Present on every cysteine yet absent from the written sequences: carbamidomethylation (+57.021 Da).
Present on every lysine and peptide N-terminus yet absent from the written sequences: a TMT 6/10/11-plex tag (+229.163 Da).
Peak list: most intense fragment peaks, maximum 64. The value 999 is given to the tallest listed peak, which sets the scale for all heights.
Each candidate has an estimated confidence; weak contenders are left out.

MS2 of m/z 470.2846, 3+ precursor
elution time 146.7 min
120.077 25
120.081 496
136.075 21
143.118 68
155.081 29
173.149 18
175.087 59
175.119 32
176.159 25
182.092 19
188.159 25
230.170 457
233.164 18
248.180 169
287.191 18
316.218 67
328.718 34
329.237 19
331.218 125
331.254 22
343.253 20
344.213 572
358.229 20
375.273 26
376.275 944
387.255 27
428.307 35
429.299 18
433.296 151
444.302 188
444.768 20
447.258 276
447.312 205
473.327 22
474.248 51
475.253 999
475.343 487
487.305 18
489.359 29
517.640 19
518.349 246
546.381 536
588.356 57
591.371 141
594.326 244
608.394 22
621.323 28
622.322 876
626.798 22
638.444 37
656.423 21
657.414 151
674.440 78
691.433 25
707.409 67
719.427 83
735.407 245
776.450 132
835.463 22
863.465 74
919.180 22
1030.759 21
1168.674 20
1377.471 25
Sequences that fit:
- NMFLQAVK	0.99
Theoretical neutral mass: 1407.8314 Da
Mass error: +0.4 ppm
Matched intensity: 73%
Protein: Protein diaphanous homolog 1 (DIAPH1, O60610)
Observed mass: 1407.832 Da
Peak annotations:
  120.081 imm F
  230.170 tag ion
  316.218 a1
  344.213 b1
  376.275 y1
  447.258 a2
  475.253 b2
  475.343 y2
  546.381 y3
  594.326 a3
  622.322 b3
  657.414 y4-NH3
  674.440 y4
  707.409 a4
  735.407 b4
  835.463 a5
  863.465 b5

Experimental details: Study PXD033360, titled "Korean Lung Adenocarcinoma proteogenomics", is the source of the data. The sample was obtained from Homo sapiens. Digested with trypsin. MS2 spectra: HCD, acquired on Q Exactive.